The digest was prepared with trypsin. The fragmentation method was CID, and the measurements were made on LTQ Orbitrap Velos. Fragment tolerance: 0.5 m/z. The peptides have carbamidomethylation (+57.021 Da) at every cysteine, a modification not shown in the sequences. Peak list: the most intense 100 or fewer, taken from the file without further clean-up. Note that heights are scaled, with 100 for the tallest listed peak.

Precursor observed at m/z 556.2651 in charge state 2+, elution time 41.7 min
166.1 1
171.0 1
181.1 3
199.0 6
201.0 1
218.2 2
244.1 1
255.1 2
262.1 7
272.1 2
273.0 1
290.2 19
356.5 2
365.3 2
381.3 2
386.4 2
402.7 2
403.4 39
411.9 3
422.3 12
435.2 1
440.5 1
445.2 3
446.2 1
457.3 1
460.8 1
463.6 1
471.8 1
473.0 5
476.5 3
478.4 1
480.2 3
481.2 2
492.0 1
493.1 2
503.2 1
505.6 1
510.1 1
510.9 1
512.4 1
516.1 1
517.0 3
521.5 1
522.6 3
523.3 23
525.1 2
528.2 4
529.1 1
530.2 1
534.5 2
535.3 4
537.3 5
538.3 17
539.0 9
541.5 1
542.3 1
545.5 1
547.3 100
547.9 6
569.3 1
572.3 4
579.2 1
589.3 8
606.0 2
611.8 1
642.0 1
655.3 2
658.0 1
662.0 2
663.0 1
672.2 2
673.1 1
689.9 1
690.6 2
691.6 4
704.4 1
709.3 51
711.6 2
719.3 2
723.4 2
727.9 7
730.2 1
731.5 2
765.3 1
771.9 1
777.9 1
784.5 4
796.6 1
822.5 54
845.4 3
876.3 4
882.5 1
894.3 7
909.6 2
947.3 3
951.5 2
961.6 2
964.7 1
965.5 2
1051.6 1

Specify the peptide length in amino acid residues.
Residues: 9.

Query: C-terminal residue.
Lysine (K)

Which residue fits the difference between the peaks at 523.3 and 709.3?
Observed 186.0, residue mass 186.1, matched to tryptophan (W).

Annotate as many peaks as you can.
218.2 is y2 | 272.1 is b2-H2O | 290.2 is b2 | 365.3 is y3 | 403.4 is b3 | 411.9 is y7^2 | 422.3 is y4 | 476.5 is y8^2 | 523.3 is y5 | 547.3 is precursor-H2O^2 | 589.3 is b4 | 672.2 is b5-H2O | 673.1 is b5-H2O+i | 709.3 is y6 | 719.3 is a6 | 822.5 is y7 | 876.3 is b7-H2O | 894.3 is b7 | 947.3 is b8-H2O | 951.5 is y8

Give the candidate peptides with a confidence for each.
1. CELWTGFAK (high, 99%)

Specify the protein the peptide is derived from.
Extracellular metalloproteinase (BN1723_013169, A0A0G4LPN7), residues 658 to 666.

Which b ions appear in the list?
b2, b3, b4 and b7.